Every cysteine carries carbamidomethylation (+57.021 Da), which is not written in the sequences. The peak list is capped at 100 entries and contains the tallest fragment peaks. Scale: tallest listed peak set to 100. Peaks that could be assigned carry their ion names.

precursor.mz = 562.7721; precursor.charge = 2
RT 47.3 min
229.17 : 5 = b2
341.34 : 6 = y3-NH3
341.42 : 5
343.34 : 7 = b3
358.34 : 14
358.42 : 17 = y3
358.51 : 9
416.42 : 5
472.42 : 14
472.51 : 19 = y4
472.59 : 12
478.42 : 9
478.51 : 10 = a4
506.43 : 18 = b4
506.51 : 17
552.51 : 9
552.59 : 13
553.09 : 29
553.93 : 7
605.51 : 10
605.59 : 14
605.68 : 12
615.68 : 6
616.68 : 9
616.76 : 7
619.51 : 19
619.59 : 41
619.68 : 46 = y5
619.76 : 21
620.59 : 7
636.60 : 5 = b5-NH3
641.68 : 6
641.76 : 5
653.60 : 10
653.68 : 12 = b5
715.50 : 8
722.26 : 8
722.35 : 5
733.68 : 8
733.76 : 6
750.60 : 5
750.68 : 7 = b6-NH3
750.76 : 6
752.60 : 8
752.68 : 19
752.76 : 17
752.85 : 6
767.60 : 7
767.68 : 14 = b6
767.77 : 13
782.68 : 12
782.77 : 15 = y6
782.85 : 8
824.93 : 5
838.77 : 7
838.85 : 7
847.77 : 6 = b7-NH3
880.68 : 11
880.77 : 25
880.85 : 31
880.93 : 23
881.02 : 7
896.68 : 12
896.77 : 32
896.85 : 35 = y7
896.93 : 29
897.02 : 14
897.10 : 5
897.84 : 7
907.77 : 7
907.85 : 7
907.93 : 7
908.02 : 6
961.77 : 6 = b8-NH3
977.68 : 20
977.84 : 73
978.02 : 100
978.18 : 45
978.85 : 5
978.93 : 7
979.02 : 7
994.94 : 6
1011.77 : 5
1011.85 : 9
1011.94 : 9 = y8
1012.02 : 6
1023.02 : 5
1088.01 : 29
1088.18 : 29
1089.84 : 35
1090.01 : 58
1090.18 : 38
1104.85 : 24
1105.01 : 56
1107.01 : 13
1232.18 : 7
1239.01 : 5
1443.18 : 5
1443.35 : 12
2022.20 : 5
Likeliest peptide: IDNYFNPNK
Confidence: strong
Modified residues: none
Mass error: -0.2 ppm
Intensity explained: 16%
Measured neutral mass: 1123.530 Da
Termini: one end was not made by the enzyme

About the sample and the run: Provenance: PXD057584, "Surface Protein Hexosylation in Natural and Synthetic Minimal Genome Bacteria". Organisms in this study: Mycoplasmoides genitalium G37 and Mycoplasma mycoides subsp. capri str. GM12. The sample: strain: JCVI-Syn3A; material: membrane-enriched cell fraction; genotype: synthetic minimal genome; medium: SP4 medium with 3 mg/mL maltose; time: stationary phase; extract: trypsin/Lys-C digest, C18 cleanup. Cleaved with trypsin. Instrument = LTQ Orbitrap Velos Pro. Fragment tolerance: 0.5 m/z.